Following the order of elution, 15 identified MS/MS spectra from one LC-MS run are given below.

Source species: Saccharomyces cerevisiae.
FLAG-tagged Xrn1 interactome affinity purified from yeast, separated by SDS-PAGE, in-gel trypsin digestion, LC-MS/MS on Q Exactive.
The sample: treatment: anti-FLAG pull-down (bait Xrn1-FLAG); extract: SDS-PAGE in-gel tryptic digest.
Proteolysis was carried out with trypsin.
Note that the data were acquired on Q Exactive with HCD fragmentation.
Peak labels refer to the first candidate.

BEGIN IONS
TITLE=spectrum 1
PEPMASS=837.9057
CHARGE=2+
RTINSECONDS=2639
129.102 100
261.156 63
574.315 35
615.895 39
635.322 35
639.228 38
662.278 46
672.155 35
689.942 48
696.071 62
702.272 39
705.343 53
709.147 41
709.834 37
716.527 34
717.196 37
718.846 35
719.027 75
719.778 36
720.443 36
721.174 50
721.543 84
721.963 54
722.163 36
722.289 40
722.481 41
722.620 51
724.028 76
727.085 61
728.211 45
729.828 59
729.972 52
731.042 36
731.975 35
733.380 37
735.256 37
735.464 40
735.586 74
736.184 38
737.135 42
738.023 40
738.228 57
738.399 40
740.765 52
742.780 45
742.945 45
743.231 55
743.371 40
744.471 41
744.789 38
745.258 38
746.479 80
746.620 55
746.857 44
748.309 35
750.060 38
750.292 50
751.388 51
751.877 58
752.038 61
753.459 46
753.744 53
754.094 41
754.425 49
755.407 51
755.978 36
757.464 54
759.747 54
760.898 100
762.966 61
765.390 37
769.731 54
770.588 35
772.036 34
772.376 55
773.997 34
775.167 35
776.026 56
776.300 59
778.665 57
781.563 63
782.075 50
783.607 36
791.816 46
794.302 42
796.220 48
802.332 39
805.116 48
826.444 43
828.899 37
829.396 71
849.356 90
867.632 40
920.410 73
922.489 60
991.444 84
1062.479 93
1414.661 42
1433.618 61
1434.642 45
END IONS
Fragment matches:
mz,ion
261.156,y2
920.410,y9
991.444,y10
1062.479,y11
1433.618,y14
755.407,b7
826.444,b8
1414.661,b14
129.102,y1-H2O
828.899,parent-H2O++
829.396,parent-NH3++
Leading candidate: LKDQQAAAGNSSQDNK
Estimated probability: 90%
Molecular formula: C66H111N23O28
Theoretical neutral mass: 1673.7969 Da
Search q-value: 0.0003
From protein: Deadenylation-dependent mRNA-decapping factor PAT1 (PAT1, P25644)

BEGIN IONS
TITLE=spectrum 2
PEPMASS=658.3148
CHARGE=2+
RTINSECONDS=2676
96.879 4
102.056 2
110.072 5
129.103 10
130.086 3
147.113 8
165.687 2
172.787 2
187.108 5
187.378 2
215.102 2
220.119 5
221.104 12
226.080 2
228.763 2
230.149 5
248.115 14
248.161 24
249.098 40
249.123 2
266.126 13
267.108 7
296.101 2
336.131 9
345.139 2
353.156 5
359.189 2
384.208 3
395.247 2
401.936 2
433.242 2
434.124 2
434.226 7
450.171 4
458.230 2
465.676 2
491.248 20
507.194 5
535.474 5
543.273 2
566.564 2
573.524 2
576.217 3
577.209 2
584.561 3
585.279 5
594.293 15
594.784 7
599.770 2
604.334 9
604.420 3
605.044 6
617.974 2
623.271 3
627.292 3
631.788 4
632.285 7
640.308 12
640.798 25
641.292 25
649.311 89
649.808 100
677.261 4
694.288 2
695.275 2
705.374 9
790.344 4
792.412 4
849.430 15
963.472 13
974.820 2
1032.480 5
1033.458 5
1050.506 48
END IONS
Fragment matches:
mz,ion
147.113,y1
248.161,y2
434.226,y4
491.248,y5
604.334,y6
705.374,y7
792.412,y8
849.430,y9
963.472,y10
1050.506,y11
594.293,y12++
266.126,b2
353.156,b3
129.103,y1-H2O
130.086,y1-NH3
230.149,y2-H2O
359.189,y3-H2O
585.279,y12-H2O++
248.115,b2-H2O
249.098,b2-NH3
336.131,b3-NH3
450.171,b4-NH3
507.194,b5-NH3
694.288,b7-H2O
695.275,b7-NH3
649.311,parent-H2O++
649.808,parent-NH3++
345.139,GGET internal
102.056,imm. E
110.072,imm. H
Leading candidate: QHSNGSTIGGETK
Estimated probability: 99%
Molecular formula: C52H86N18O22
Theoretical neutral mass: 1314.6164 Da
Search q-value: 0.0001
From protein: 5'-3' exoribonuclease 1 (XRN1, P22147)

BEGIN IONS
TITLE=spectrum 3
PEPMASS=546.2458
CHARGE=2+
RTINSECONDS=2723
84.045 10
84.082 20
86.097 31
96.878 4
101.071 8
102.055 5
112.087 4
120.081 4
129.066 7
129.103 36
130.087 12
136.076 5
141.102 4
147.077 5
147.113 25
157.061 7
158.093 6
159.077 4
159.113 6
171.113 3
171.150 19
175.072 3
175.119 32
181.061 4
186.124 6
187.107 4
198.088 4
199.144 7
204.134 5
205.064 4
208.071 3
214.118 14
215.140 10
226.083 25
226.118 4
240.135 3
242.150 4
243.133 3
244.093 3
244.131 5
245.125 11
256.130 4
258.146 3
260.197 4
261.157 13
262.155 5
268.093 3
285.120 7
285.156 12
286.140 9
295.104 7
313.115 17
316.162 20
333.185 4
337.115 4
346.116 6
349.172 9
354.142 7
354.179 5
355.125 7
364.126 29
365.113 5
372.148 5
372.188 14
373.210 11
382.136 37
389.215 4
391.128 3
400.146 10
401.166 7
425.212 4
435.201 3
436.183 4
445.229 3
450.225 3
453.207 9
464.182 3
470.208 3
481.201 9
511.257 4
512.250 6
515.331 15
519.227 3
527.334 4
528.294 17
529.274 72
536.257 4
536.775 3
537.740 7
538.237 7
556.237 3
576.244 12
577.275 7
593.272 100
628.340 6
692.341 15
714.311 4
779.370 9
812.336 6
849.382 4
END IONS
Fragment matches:
mz,ion
147.113,y1
261.157,y2
389.215,y3
593.272,y5
692.341,y6
779.370,y7
226.083,b2
313.115,b3
400.146,b4
556.237,b6
129.103,y1-H2O
130.087,y1-NH3
244.131,y2-NH3
372.188,y3-NH3
519.227,y4-NH3
529.274,y5-CH4SO
576.244,y5-NH3
628.340,y6-CH4SO
849.382,y8-NH3
208.071,b2-H2O
295.104,b3-H2O
382.136,b4-H2O
481.201,b5-H2O
84.045,a1
198.088,a2
285.120,a3
84.082,imm. K-NH3
101.071,imm. Q
Leading candidate: [Gln->pyro-Glu]-QNSSVGM[Oxidation]QNK
Estimated probability: 99%
Molecular formula: C42H70N14O18S
Theoretical neutral mass: 1090.4713 Da
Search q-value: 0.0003
From protein: m7GpppN-mRNA hydrolase (DCP2, P53550)

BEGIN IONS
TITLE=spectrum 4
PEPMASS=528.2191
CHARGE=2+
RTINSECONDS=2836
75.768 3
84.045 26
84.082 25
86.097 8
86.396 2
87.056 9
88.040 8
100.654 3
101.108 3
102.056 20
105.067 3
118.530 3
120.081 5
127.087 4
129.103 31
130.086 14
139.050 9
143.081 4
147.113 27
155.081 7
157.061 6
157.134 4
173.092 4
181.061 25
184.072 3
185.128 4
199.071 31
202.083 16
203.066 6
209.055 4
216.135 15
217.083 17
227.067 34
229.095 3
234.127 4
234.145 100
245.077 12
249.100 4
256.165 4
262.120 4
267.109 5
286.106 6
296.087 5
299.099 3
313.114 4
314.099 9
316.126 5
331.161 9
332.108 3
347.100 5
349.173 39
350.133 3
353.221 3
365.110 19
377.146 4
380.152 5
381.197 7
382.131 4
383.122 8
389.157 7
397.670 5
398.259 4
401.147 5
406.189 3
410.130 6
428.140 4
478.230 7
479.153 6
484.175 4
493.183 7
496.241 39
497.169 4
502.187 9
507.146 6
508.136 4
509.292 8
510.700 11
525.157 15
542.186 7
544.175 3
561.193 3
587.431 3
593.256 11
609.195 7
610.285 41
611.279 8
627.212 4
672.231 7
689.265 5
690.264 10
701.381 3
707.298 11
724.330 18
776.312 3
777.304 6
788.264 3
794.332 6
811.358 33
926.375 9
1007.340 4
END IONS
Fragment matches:
mz,ion
147.113,y1
234.145,y2
349.173,y3
496.241,y4
610.285,y5
724.330,y6
811.358,y7
245.077,b2
332.108,b3
129.103,y1-H2O
130.086,y1-NH3
216.135,y2-H2O
331.161,y3-H2O
478.230,y4-H2O
593.256,y5-NH3
707.298,y6-NH3
794.332,y7-NH3
397.670,y7-NH3++
227.067,b2-H2O
314.099,b3-H2O
428.140,b4-H2O
542.186,b5-H2O
102.056,a1
217.083,a2
184.072,SN-H2O internal
202.083,SN internal
203.066,DS internal
229.095,NN internal
262.120,NF internal
316.126,SNN internal
350.133,FDS internal
377.146,NFD internal
84.045,imm. E-H2O
84.082,imm. K-NH3
87.056,imm. N
88.040,imm. D
101.108,imm. K
120.081,imm. F
Leading candidate: EDSNNFDSK
Estimated probability: 99%
Molecular formula: C42H62N12O20
Theoretical neutral mass: 1054.4203 Da
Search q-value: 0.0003
From protein: RNA polymerase-associated protein RTF1 (RTF1, P53064)

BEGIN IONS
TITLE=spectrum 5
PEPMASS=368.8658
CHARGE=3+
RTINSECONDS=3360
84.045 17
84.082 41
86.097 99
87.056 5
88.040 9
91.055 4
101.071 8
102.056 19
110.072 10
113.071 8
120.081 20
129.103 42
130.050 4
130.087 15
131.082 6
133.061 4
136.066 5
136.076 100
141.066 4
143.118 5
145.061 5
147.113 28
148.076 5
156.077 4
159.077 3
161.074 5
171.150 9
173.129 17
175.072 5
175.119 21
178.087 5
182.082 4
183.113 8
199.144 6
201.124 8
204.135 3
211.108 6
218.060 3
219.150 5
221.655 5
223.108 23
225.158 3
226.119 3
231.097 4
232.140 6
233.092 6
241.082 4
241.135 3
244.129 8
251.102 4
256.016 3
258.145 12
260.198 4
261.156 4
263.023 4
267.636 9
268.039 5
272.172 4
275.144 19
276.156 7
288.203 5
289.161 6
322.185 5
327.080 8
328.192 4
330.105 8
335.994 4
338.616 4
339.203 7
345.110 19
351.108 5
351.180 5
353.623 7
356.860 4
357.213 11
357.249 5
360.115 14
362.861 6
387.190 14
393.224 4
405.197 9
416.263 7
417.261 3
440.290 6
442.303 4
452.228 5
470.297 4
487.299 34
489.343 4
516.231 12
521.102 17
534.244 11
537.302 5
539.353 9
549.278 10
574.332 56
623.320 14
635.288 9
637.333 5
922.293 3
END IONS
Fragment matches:
mz,ion
147.113,y1
276.156,y2
405.197,y3
534.244,y4
635.288,y5
244.129,b2
357.213,b3
470.297,b4
129.103,y1-H2O
130.087,y1-NH3
258.145,y2-H2O
387.190,y3-H2O
516.231,y4-H2O
226.119,b2-H2O
339.203,b3-H2O
88.040,a1
442.303,a4
362.861,parent-H2O+++
84.045,imm. E-H2O
84.082,imm. K-NH3
86.097,imm. L/I
102.056,imm. E
Leading candidate: DKLLTEEEK
Estimated probability: 99%
Molecular formula: C47H81N11O19
Theoretical neutral mass: 1103.5710 Da
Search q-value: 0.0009
From protein: Nucleolar complex protein 14 (NOP14, Q99207)

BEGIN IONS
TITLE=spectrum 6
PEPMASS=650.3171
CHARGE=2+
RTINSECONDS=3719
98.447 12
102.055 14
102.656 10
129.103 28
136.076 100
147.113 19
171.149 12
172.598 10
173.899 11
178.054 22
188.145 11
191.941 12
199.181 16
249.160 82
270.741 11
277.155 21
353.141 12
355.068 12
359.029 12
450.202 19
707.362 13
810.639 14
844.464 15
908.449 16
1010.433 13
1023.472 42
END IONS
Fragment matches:
mz,ion
147.113,y1
707.362,y6
908.449,y8
1023.472,y9
277.155,b2
129.103,y1-H2O
249.160,a2
136.076,imm. Y
Leading candidate: YLDNSNVM[Oxidation]TVK
Estimated probability: 90%
Molecular formula: C55H90N14O20S
Theoretical neutral mass: 1298.6177 Da
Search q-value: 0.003
From protein: Mediator of RNA polymerase II transcription subunit 14 (RGR1, P19263)

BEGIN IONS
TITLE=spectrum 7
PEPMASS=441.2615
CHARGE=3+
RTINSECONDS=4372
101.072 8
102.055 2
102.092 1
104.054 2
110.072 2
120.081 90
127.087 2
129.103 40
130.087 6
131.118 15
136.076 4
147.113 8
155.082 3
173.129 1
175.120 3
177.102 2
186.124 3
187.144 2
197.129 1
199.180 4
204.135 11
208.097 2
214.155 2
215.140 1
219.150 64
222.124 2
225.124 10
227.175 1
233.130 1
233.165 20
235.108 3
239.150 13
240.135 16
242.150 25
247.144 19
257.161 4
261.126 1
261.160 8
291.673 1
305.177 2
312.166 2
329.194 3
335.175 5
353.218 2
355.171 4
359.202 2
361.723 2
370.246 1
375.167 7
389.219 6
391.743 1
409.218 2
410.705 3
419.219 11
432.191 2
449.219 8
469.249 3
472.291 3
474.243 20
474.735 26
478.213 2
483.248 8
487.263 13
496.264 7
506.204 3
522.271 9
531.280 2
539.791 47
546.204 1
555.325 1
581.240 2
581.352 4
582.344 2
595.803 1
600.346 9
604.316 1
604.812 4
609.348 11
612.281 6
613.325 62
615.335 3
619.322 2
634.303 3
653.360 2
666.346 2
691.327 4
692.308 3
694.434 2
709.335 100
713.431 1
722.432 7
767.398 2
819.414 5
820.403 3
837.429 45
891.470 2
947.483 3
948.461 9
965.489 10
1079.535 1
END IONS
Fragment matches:
mz,ion
175.120,y1
329.194,y3
487.263,y5
600.346,y6
713.431,y7
496.264,b4
609.348,b5
305.177,b5++
722.432,b6
361.723,b6++
312.166,y3-NH3
469.249,y5-H2O
291.673,y6-H2O++
581.352,a5
694.434,a6
101.072,imm. Q
Leading candidate: NRPQILIGTPGR
Estimated probability: 90%
Molecular formula: C57H100N20O16
Theoretical neutral mass: 1320.7626 Da
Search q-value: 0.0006
From protein: ATP-dependent rRNA helicase SPB4 (SPB4, P25808)
Further peaks fit a co-eluting peptide: VFLQKPYNMGK (3+), giving y1 147.113, y2 204.135, b2 247.144, y3 335.175, y4 449.219, y5 612.281, y6 709.335, y7 837.429, y8 965.489

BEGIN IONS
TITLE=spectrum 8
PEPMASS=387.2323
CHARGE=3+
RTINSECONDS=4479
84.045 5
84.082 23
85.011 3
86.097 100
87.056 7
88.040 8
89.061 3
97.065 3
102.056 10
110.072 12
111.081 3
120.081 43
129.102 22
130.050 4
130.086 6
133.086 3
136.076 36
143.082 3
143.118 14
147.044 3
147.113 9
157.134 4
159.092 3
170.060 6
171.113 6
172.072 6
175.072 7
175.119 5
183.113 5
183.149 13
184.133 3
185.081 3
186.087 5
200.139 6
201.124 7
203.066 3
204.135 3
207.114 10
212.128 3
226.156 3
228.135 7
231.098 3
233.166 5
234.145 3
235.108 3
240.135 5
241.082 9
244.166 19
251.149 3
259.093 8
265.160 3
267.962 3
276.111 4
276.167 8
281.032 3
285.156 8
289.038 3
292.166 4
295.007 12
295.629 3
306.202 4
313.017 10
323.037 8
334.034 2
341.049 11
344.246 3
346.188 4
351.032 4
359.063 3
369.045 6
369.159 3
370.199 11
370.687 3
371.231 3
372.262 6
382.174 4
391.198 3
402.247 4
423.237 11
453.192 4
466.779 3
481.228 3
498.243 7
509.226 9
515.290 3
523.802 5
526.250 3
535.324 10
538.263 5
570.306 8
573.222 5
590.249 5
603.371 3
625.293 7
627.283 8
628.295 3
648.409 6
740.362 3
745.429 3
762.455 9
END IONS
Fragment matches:
mz,ion
147.113,y1
244.166,y2
372.262,y3
535.324,y4
648.409,y5
762.455,y6
466.779,y8++
523.802,y9++
228.135,b2
285.156,b3
129.102,y1-H2O
130.086,y1-NH3
226.156,y2-H2O
745.429,y6-NH3
515.290,y9-NH3++
200.139,a2
391.198,NLY internal
84.082,imm. K-NH3
86.097,imm. L/I
87.056,imm. N
136.076,imm. Y
Leading candidate: LNGLNLYKPK
Estimated probability: 99%
Molecular formula: C54H90N14O14
Theoretical neutral mass: 1158.6761 Da
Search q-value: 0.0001
From protein: ATP-dependent RNA helicase DBP6 (DBP6, P53734)

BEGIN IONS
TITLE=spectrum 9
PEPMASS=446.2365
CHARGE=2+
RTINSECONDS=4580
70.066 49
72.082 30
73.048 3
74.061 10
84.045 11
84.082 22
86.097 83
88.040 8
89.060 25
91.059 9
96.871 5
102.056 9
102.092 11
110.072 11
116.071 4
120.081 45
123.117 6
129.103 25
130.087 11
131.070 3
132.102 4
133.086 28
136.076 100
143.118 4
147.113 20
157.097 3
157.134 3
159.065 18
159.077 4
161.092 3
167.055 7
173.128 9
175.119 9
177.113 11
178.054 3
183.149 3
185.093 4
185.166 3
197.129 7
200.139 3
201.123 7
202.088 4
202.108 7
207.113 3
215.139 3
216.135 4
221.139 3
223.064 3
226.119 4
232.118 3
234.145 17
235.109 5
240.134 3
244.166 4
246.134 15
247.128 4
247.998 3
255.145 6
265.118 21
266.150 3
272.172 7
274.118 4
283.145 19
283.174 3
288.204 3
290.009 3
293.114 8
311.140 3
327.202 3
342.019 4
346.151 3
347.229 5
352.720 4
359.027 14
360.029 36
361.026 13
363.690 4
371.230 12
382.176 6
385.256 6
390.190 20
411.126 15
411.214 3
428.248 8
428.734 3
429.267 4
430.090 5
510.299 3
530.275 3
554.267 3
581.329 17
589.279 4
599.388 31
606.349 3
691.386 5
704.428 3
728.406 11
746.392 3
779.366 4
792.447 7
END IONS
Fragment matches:
mz,ion
147.113,y1
234.145,y2
347.229,y3
510.299,y4
581.329,y5
728.406,y6
311.140,b2
382.176,b3
129.103,y1-H2O
130.087,y1-NH3
216.135,y2-H2O
283.145,a2
84.082,imm. K-NH3
86.097,imm. L/I
120.081,imm. F
136.076,imm. Y
Leading candidate: YFAYISK
Estimated probability: 99%
Molecular formula: C45H62N8O11
Theoretical neutral mass: 890.4538 Da
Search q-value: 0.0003
From protein: U3 small nucleolar RNA-associated protein 6 (UTP6, Q02354)

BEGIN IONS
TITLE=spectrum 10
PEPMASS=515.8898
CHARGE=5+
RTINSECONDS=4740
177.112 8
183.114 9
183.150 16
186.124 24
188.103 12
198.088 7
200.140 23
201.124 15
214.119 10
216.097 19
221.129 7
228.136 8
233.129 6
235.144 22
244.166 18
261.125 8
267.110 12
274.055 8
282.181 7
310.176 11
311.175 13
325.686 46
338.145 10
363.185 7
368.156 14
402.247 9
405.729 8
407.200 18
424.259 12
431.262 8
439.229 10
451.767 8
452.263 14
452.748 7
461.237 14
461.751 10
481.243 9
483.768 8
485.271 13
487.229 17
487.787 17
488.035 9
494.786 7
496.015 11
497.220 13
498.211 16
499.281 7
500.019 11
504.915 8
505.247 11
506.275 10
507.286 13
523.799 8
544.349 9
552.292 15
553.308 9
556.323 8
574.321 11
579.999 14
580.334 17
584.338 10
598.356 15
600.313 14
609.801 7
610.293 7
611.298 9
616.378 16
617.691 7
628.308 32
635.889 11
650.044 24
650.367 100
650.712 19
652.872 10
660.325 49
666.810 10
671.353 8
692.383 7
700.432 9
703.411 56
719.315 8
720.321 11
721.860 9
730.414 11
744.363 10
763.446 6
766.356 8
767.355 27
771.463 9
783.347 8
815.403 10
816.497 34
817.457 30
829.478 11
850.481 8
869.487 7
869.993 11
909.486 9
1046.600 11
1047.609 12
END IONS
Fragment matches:
mz,ion
244.166,y2
452.263,y4
553.308,y5
650.367,y6
325.686,y6++
763.446,y7
850.481,y8
1046.600,y10
523.799,y10++
556.323,y15+++
869.487,y16++
579.999,y16+++
617.691,y17+++
650.044,y18+++
628.308,b5
363.185,b6++
909.486,b8
497.220,b4-H2O
610.293,b5-H2O
221.129,a2
600.313,a5
282.181,PLA internal
368.156,TEH internal
481.243,TEHI internal
580.334,y16+++ M+1
869.993,y16++ M+1
1047.609,y10 M+1
Leading candidate: FTEHIPLALQNHKPVSIPTHAPK
Estimated probability: 99%
Molecular formula: C119H187N33O31
Theoretical neutral mass: 2574.4071 Da
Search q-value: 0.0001
From protein: Nucleolar complex protein 14 (NOP14, Q99207)

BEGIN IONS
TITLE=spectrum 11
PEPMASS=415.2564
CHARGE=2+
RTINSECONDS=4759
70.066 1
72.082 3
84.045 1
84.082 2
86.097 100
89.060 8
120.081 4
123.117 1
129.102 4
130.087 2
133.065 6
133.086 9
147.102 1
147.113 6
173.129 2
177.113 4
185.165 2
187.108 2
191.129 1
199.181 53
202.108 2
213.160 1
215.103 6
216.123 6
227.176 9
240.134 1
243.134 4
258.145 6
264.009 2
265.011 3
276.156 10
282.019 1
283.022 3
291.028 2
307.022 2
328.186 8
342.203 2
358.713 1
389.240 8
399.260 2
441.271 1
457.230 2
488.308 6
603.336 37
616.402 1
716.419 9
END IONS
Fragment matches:
mz,ion
147.113,y1
276.156,y2
389.240,y3
488.308,y4
603.336,y5
716.419,y6
358.713,y6++
227.176,b2
342.203,b3
441.271,b4
129.102,y1-H2O
130.087,y1-NH3
258.145,y2-H2O
199.181,a2
185.165,VL-CO internal
187.108,DV-CO internal
213.160,VL internal
215.103,DV internal
243.134,LE internal
328.186,IDV internal
457.230,DVLE internal
72.082,imm. V
84.045,imm. E-H2O
84.082,imm. K-NH3
86.097,imm. L/I
Leading candidate: LIDVLEK
Estimated probability: 99%
Molecular formula: C38H68N8O12
Theoretical neutral mass: 828.4957 Da
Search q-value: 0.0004
From protein: ATP-dependent RNA helicase MSS116, mitochondrial (MSS116, P15424)

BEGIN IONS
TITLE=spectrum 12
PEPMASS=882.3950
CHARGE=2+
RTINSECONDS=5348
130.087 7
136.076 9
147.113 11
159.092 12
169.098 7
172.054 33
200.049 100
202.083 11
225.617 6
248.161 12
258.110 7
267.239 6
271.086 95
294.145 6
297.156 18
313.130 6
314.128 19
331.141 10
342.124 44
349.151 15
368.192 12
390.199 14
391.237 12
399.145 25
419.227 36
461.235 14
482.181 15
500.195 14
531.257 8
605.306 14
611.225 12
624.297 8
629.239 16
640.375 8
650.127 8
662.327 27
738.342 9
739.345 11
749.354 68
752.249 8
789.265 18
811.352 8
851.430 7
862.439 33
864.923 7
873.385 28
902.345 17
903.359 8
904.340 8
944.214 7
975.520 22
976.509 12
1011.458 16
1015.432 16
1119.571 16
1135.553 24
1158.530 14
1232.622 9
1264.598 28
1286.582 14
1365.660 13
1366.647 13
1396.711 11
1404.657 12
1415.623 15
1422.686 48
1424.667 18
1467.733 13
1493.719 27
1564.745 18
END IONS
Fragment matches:
mz,ion
147.113,y1
390.199,y3
461.235,y4
624.297,y5
738.342,y6
851.430,y7
1011.458,y8
1158.530,y9
1286.582,y10
1415.623,y11
202.083,b2
349.151,b3
130.087,y1-NH3
331.141,b3-H2O
873.385,parent-H2O++
136.076,imm. Y
Leading candidate: NSFEQFC[Carbamidomethyl]INYANEK
Estimated probability: 90%
Molecular formula: C77H110N20O26S
Theoretical neutral mass: 1762.7621 Da
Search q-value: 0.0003

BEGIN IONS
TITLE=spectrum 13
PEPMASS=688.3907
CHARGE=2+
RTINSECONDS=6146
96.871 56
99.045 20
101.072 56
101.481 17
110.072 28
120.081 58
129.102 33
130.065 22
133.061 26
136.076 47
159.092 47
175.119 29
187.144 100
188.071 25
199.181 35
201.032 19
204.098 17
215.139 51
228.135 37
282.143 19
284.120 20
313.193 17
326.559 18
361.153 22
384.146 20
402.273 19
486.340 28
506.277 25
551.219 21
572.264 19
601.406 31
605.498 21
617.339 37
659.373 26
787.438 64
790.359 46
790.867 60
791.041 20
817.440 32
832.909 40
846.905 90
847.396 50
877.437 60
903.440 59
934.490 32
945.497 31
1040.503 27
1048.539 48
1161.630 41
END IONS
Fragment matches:
mz,ion
175.119,y1
617.339,y6
787.438,y8
1048.539,y10
1161.630,y11
215.139,b2
187.144,a2
228.135,VAG internal
120.081,imm. F
Leading candidate: TILNFVAGINASR
Estimated probability: 90%
Molecular formula: C61H102N18O18
Theoretical neutral mass: 1374.7619 Da
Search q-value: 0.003
From protein: ATP-dependent bile acid permease (YBT1, P32386)
Further peaks fit a co-eluting peptide: RFEGTIYDYRDYILQSADAAGVVK (4+), giving y4 402.273, y7 659.373, y9 817.440, y10 945.497

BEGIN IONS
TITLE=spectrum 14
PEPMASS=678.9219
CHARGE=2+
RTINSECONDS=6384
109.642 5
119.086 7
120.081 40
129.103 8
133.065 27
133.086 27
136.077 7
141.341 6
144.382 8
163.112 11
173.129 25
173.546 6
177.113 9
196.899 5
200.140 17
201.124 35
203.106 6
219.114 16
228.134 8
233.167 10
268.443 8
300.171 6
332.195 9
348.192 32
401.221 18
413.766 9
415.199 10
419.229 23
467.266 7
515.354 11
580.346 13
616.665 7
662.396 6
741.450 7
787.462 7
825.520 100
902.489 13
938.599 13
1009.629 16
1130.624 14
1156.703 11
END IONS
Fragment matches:
mz,ion
515.354,y5
825.520,y8
938.599,y9
1009.629,y10
1156.703,y11
201.124,b2
348.192,b3
419.229,b4
129.103,y1-H2O
401.221,b4-H2O
173.129,a2
219.114,FA internal
332.195,LFA internal
580.346,PNVGVL internal
120.081,imm. F
Leading candidate: SLFALPNVGVLVK
Estimated probability: 90%
Molecular formula: C65H109N15O16
Theoretical neutral mass: 1355.8177 Da
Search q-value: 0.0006
From protein: ISWI one complex protein 2 (IOC2, Q12072)

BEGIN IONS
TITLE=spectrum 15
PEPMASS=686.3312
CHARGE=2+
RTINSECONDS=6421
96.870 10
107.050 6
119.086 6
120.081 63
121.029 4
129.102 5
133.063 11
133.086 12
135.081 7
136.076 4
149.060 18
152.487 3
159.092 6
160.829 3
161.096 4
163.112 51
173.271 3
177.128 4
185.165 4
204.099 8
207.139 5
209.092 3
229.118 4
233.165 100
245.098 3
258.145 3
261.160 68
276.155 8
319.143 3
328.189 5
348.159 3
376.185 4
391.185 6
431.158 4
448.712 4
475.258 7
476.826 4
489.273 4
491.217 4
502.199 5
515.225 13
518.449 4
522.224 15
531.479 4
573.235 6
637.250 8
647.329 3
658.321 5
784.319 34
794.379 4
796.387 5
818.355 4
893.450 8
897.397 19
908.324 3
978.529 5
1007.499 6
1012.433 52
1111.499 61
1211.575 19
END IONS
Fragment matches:
mz,ion
276.155,y2
391.185,y3
522.224,y4
637.250,y5
784.319,y6
897.397,y7
1012.433,y8
1111.499,y9
261.160,b2
475.258,b4
129.102,y1-H2O
258.145,y2-H2O
233.165,a2
229.118,DI internal
328.189,LVD internal
376.185,DIF internal
491.217,DIFD internal
120.081,imm. F
Leading candidate: FLVDIFDMDEK
Estimated probability: 99%
Molecular formula: C63H94N12O20S
Theoretical neutral mass: 1370.6428 Da
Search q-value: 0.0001
From protein: Low-affinity Fe(2+) transport protein (FET4, P40988)